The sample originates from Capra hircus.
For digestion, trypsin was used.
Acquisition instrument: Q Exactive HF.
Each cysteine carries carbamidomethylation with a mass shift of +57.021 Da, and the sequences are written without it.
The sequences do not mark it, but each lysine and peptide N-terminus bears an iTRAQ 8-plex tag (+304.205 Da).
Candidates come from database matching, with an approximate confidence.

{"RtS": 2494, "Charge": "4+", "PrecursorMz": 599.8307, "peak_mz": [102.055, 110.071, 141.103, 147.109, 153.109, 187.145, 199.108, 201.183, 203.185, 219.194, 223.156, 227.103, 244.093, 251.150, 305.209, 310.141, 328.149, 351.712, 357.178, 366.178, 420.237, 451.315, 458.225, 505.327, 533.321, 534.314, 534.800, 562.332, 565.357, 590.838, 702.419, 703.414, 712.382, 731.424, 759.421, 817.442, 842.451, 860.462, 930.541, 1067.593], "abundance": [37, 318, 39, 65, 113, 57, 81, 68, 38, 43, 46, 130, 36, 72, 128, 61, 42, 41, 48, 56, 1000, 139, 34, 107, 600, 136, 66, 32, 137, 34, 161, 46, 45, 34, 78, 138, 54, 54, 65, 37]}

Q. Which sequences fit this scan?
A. DLPETLNELHLDHNK (99%)

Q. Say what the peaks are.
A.
E immonium: 102.06
H immonium: 110.07
int. PE-CO: 199.11
int. LH-CO: 223.16
int. PE: 227.10
int. NE: 244.09
int. LH: 251.15
intact tag: 305.21
int. PET-H2O: 310.14
int. PET: 328.15
y3^2+: 351.71
int. LNE: 357.18
int. HLD: 366.18
b1: 420.24
y1: 451.32
int. ETLN: 458.23
a2: 505.33
b2: 533.32
y2: 565.36
y7^2+: 590.84
y3: 702.42
y9^2+: 712.38
a4: 731.42
b4: 759.42
y4: 817.44
b5-H2O: 842.45
b5: 860.46
y6: 1067.59

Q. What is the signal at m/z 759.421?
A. Ion: b4. m/z: 759.421. Corresponds to the first 4 residues (DLPE), charge 1+.